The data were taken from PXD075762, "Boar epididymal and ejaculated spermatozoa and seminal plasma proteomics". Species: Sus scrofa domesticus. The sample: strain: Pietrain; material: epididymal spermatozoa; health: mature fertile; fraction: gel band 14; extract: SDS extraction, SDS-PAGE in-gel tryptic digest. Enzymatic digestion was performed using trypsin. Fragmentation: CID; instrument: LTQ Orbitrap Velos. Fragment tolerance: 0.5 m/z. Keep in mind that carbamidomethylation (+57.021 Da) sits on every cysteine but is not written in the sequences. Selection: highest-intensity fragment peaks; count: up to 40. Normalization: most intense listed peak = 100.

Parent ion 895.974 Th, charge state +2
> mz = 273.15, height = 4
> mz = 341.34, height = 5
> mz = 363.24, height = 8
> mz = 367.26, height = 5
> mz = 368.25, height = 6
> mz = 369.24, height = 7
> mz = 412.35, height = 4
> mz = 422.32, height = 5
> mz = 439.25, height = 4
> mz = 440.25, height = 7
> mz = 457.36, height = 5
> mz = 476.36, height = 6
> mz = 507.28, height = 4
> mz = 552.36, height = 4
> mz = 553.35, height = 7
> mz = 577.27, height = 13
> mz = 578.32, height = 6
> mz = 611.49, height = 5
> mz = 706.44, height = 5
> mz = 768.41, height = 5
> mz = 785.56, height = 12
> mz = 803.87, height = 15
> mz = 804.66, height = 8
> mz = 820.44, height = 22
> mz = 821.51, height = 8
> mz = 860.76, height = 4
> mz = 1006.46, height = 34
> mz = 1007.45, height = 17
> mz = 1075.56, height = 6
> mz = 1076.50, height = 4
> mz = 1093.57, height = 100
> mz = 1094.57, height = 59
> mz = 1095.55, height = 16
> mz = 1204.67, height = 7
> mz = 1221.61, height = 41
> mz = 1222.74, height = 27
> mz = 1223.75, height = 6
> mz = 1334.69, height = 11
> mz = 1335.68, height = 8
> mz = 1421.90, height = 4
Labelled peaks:
ion	m/z
y3 +STR	363.24
y4 +L	476.36
y5 +T	577.27
y6 +E	706.44
y7 +N	820.44
y8 +W	1006.46
y9 +S	1093.57
y10 +K	1221.61
y10^2	611.49
y11 +L	1334.69
y12 +S	1421.90
y14^2 +AN	803.87
b5	457.36
b8 +LKS	785.56
y9-H2O	1075.56
y10-NH3	1204.67
b5-H2O	439.25
b5-NH3	440.25
b6-H2O	552.36
b6-NH3	553.35
y5 iso1	578.32
y7 iso1	821.51
y8 iso1	1007.45
y9 iso1	1094.57
y10 iso1	1222.74
y11 iso1	1335.68
ID: AIANSLKSWNETLSTR
Conf.: 0.99
Modifications: none
Elemental formula: C77H127N23O26
Calculated mass: 1789.9323 Da
Matched intensity: 84%
Backbone bonds with an ion: 11 of 15
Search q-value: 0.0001
Neutral mass: 1789.933 Da
Residues the ladder does not order: A1-I2, A3-N4, S14-R16